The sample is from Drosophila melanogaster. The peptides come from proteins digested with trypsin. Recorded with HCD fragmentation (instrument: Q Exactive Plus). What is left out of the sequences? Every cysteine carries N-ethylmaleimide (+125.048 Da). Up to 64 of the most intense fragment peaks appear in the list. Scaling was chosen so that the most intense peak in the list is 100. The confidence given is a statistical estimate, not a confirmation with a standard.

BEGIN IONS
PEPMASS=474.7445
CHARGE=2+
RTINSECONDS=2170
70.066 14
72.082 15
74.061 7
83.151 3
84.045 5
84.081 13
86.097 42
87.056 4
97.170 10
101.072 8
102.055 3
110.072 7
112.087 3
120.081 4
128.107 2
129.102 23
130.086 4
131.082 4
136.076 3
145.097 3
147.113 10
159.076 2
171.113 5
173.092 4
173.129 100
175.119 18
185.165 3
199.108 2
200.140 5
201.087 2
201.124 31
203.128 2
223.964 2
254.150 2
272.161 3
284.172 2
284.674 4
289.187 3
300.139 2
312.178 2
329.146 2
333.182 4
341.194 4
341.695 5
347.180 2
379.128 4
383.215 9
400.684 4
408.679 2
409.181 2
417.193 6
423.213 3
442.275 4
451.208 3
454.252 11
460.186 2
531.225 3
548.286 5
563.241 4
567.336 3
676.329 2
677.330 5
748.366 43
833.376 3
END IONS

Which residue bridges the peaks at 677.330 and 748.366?
The separation is 71.036, consistent with alanine (A) at residue mass 71.037.

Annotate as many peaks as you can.
173.129: a2, 748.366: y7, 201.124: b2, 129.102: y1-H2O, 72.082: immonium V, 84.081: immonium K-NH3, 147.113: y1, 101.072: immonium Q, 74.061: a1, 548.286: y5, 200.140: y2-H2O, 677.330: y6, 171.113: int(VA), 84.045: immonium E-H2O, 173.092: int(AE-CO), 130.086: y1-NH3, 272.161: b3, 102.055: immonium E, 289.187: y3, 201.087: int(AE), 329.146: int(AEQ), 460.186: int(AEQM), 254.150: b3-H2O

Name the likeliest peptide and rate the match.
TVAEQMAAK
Confidence: very strong

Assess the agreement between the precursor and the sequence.
Expected m/z 474.7446; deviation -0.2 ppm.

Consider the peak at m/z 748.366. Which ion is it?
The signal at m/z 748.366 corresponds to y7, namely the last 7 residues (AEQMAAK), charge 1+.

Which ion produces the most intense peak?
The annotation at m/z 173.129 is a2, which stands for the first 2 residues (TV), charge 1+, minus CO.